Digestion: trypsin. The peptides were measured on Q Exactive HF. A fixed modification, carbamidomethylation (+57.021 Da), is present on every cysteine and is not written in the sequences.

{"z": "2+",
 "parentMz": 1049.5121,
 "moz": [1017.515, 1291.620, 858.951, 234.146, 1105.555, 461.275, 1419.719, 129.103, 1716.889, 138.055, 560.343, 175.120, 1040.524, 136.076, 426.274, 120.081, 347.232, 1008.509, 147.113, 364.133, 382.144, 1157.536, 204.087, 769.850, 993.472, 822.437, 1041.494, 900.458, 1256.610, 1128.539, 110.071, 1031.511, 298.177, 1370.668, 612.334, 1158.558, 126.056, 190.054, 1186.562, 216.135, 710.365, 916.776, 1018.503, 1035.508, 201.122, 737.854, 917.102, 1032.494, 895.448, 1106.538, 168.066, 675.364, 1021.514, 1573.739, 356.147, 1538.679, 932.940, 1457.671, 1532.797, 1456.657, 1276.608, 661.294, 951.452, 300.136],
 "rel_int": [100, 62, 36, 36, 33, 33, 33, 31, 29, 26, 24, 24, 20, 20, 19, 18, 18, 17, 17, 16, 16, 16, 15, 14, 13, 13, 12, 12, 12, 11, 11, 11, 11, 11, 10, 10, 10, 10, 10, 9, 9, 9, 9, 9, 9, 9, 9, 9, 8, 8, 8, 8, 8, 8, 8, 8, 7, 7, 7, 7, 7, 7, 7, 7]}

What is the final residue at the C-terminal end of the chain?
That is lysine (K).

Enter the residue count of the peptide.
Residue count: 19.

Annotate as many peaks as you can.
147.113	y1+ +K
234.146	y2+ +S
347.232	y3+ +L
461.275	y4+ +N
560.343	y5+ +V
675.364	y6+ +D
822.437	y7+ +F
1105.555	y10+ +GPE
1291.620	y12+ +GE
1419.719	y13+ +K
710.365	y13++
1532.797	y14+ +L
1716.889	y16+ +PS
858.951	y16++
382.144	b3+ +FSM(ox)
993.472	b9+
1276.608	b12+ +GPE
1538.679	b14+ +FD
769.850	b14++
932.940	b17++ +VNL
129.103	y1-H2O+
216.135	y2-H2O+
1031.511	y9-NH3+
364.133	b3-H2O+
661.294	b6-H2O+
1032.494	b10-H2O+
1017.515	parent-CH4SO++
1040.524	parent-H2O++
201.122	int(SL)
298.177	int(PSL)
426.274	int(PSLK)
612.334	int(PSLKGE)
120.081	Imm-F

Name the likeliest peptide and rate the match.
FSM(ox)PSLKGEGPEFDVNLSK
P(correct): 99%
Lower-ranked matches: nothing close

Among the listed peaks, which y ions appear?
y1, y2, y3, y4, y5, y6, y7, y10, y12, y13, y14 and y16.

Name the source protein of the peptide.
Neuroblast differentiation-associated protein AHNAK (AHNAK, Q09666), residues 1006 to 1024.

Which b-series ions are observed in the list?
b3, b9, b12, b14 and b17.

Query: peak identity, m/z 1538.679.
m/z 1538.679 is labelled b14+, which refers to the first 14 residues (FSMPSLKGEGPEFD), charge 1+.